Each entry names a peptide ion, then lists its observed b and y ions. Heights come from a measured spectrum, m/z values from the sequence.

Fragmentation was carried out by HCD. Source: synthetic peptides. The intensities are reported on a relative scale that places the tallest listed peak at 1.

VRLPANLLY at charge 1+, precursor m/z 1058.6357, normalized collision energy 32
[182.081,0.32] y1
[256.177,1.00] b2
[369.261,0.75] b3
[537.351,0.21] b5
[651.394,0.43] b6
[690.382,0.67] y6
[764.478,0.40] b7
[803.466,0.42] y7
[877.562,0.94] b8

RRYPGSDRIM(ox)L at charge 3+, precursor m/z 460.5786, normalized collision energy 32
[132.102,0.44] y1
[157.108,0.48] b2 2+
[238.640,0.36] b3 2+
[279.137,0.17] y2
[313.210,0.13] b2
[315.677,0.07] b5 2+
[416.707,1.00] b7 2+
[452.731,0.15] y8 2+
[494.757,0.17] b8 2+
[548.323,0.24] y4
[612.314,0.12] y10 2+
[663.349,0.15] y5
[750.381,0.26] y6
[807.403,0.41] y7
[904.456,0.20] y8

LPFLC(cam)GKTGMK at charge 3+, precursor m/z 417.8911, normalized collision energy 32
[147.113,0.59] y1
[211.144,0.16] b2
[278.153,0.09] y2
[311.173,0.03] y6 2+
[335.175,0.19] y3
[358.213,0.19] b3
[391.188,0.39] y7 2+
[436.222,0.32] y4
[447.730,0.45] y8 2+
[459.249,0.12] b8 2+
[471.297,0.07] b4
[521.265,0.44] y9 2+
[564.317,0.09] y5
[569.791,0.30] y10 2+
[621.339,0.51] y6
[781.370,1.00] y7
[894.454,0.51] y8
[1041.522,0.17] y9

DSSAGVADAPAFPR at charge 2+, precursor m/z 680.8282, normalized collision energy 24
[175.119,0.01] y1
[203.066,0.03] b2
[272.172,0.20] y2
[290.098,0.04] b3
[361.135,0.06] b4
[387.201,0.01] y7 2+
[418.157,0.20] b5
[419.240,0.04] y3
[490.277,0.01] y4
[500.764,0.01] y10 2+
[517.225,0.25] b6
[536.283,0.03] y11 2+
[579.799,0.04] y12 2+
[587.330,0.42] y5
[588.262,0.07] b7
[623.315,0.01] y13 2+
[658.367,0.30] y6
[703.289,0.04] b8
[773.394,0.41] y7
[844.431,1.00] y8
[871.379,0.01] b10
[942.416,0.01] b11
[943.500,0.14] y9
[1000.521,0.34] y10
[1071.558,0.05] y11
[1089.485,0.03] b12
[1158.590,0.01] y12

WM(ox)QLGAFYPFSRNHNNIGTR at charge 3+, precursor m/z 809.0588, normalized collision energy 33
[175.119,0.14] y1
[333.188,0.02] y3
[334.122,0.22] b2
[406.212,0.02] y7 2+
[462.181,0.13] b3
[560.315,0.02] y5
[575.265,0.03] b4
[706.861,0.27] y12 2+
[788.392,0.15] y13 2+
[861.927,0.23] y14 2+
[897.445,0.18] y15 2+
[925.460,0.07] y8
[925.956,1.00] y16 2+
[982.498,0.49] y17 2+
[1046.527,0.70] y18 2+
[1120.045,0.06] y19 2+

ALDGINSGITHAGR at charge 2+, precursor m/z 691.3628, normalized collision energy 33
[175.119,0.10] y1
[185.128,0.26] b2
[232.140,0.16] y2
[300.155,0.13] b3
[303.178,0.20] y3
[356.198,0.02] y7 2+
[357.177,0.41] b4
[399.714,0.03] y8 2+
[440.236,0.18] y4
[456.736,0.09] y9 2+
[470.261,0.07] b5
[513.278,0.04] y10 2+
[541.284,0.38] y5
[541.789,0.17] y11 2+
[599.302,0.16] y12 2+
[654.368,0.08] y6
[655.844,0.04] y13 2+
[711.390,0.37] y7
[728.357,0.02] b8
[798.422,0.44] y8
[912.465,1.00] y9
[1025.549,0.08] y10
[1079.548,0.02] b11
[1082.570,0.18] y11
[1197.597,0.29] y12

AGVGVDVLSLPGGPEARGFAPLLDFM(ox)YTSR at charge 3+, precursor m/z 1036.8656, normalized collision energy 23
[175.119,0.05] y1
[384.224,0.05] b5
[499.251,0.07] b6
[598.320,0.09] b7
[711.404,0.08] b8
[798.436,0.05] b9
[911.520,0.09] b10
[1022.501,0.10] y18 2+
[1051.012,0.05] y19 2+
[1099.539,1.00] y20 2+
[1156.081,0.13] y21 2+
[1199.597,0.33] y22 2+
[1256.139,0.23] y23 2+
[1305.673,0.06] y24 2+
[1363.186,0.21] y25 2+
[1412.721,0.05] y26 2+

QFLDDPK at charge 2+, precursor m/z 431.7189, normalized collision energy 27
[147.113,0.06] y1
[244.166,1.00] y2
[276.134,0.04] b2
[294.155,0.02] y5 2+
[359.193,0.04] y3
[367.690,0.01] y6 2+
[389.218,0.02] b3
[474.219,0.13] y4
[504.245,0.01] b4
[587.304,0.14] y5
[619.272,0.02] b5
[716.325,0.01] b6
[734.372,0.02] y6

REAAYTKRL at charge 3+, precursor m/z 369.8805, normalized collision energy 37
[132.102,0.01] y1
[259.176,0.02] y4 2+
[286.151,0.52] b2
[288.203,0.21] y2
[340.708,0.02] y5 2+
[357.188,0.92] b3
[416.298,0.38] y3
[428.225,1.00] b4
[517.346,0.66] y4
[591.289,0.10] b5
[680.409,0.17] y5
[751.446,0.03] y6
[820.431,0.01] b7

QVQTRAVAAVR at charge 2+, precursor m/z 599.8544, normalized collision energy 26
[175.119,1.00] y1
[228.134,0.14] b2
[274.187,0.07] y2
[345.224,0.09] y3
[416.262,0.19] y4
[427.746,0.06] b8 2+
[463.264,0.14] b9 2+
[512.799,0.05] b10 2+
[515.330,0.09] y5
[613.342,0.10] b5
[854.484,0.07] b8
[1024.590,0.64] b10